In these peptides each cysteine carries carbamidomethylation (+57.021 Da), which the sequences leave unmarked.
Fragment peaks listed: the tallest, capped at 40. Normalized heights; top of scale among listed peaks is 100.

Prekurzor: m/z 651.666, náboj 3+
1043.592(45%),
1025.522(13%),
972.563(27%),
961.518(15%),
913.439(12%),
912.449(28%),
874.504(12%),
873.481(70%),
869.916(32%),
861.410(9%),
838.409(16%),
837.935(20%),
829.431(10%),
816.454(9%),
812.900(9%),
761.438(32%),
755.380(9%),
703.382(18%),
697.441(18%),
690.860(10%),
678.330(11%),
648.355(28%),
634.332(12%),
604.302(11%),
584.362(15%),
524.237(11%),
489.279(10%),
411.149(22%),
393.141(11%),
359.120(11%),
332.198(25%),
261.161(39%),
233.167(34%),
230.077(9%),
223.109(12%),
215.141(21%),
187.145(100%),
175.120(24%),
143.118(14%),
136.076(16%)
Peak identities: 175.120 [y1]; 187.145 [a2]; 215.141 [b2]; 359.120 [internal NDE]; 634.332 [y10++]; 690.860 [y11++]; 755.380 [y12++]; 812.900 [y13++]; 861.410 [y14-NH3++]; 869.916 [y14++]; 961.518 [y8-CH4SO]; 1025.522 [y8]
Interpretation: TLNDELEIIEGM[Oxidation]K[Methyl]FDR
Probability: 0.25
Alternative assignments: TLNDELEIIE[Methyl]GM[Oxidation]KFDR (prob. 0.10); TLNDELEIIEGM[Oxidation]KFD[Methyl]R (prob. 0.05)
These differ only in where the modification sits.

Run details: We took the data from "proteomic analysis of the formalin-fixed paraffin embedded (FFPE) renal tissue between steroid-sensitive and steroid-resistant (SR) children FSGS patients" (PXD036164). Sample source (organism): Homo sapiens. Conditions of this sample: material: kidney biopsy, formalin-fixed paraffin-embedded; clinical group: focal segmental glomerulosclerosis (children). For digestion, trypsin was used. Fragmentation: HCD; instrument: Q Exactive HF.